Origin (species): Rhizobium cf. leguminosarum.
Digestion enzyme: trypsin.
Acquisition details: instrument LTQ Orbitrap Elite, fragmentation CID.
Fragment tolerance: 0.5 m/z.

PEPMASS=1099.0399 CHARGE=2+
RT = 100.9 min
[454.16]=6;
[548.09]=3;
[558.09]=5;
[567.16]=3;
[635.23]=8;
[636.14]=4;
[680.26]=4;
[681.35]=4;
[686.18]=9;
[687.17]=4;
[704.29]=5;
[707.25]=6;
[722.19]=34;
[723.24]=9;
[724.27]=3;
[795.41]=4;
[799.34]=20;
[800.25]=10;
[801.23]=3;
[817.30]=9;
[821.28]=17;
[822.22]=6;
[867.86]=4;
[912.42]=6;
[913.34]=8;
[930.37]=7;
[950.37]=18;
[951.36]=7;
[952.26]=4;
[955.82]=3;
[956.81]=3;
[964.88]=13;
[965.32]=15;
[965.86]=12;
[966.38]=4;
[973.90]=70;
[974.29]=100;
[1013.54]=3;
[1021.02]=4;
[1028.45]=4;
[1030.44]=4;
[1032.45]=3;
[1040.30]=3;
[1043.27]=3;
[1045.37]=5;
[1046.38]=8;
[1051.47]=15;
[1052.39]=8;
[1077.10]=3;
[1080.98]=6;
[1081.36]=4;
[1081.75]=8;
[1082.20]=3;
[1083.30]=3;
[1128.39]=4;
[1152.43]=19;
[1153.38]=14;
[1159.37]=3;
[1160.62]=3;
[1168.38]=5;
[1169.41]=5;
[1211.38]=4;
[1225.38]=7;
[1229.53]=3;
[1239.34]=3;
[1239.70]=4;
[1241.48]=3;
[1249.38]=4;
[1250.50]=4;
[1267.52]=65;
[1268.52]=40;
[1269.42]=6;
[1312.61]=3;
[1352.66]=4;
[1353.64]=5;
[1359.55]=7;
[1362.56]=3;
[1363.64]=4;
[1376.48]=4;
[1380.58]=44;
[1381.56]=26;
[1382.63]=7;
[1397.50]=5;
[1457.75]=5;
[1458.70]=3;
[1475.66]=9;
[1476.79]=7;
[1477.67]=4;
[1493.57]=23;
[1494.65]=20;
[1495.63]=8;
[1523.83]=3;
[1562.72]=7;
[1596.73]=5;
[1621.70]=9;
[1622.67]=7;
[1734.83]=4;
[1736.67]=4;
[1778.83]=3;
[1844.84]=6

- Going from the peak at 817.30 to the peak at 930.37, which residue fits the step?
  The separation is 113.07, consistent with leucine or isoleucine (L/I) at residue mass 113.08.

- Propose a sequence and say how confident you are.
  SYPDLQLLDTTEVSSEMLR
Est. probability: 0.99
Lower-ranked matches: none

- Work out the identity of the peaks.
  974.29 = y17 2+; 1267.52 = y11; 1380.58 = y12; 1268.52 = y11 isotope; 722.19 = y6; 1381.56 = y12 isotope; 1493.57 = y13; 799.34 = b7-H2O; 1494.65 = y13 isotope; 1152.43 = y10; 950.37 = y8; 821.28 = y7; 1051.47 = y9; 1153.38 = y10 isotope; 964.88 = y17-H2O 2+; 1475.66 = b13; 1621.70 = y14; 817.30 = b7; 723.24 = y6 isotope; 686.18 = b6-H2O; 1046.38 = y18-H2O 2+; 1052.39 = y9 isotope; 635.23 = y5; 913.34 = b8-NH3; 1476.79 = b13 isotope; 930.37 = b8; 1359.55 = b12-NH3; 1562.72 = b14; 1622.67 = y14 isotope; 951.36 = y8 isotope; 912.42 = b8-H2O; 822.22 = y7 isotope; 558.09 = b5-H2O; 1045.37 = b9; 1249.38 = y11-H2O; 636.14 = y5 isotope; 867.86 = y15 2+; 1028.45 = b9-NH3; 1734.83 = y15; 1128.39 = b10-H2O; 1376.48 = b12; 1778.83 = b16; 1229.53 = b11-H2O; 1362.56 = y12-H2O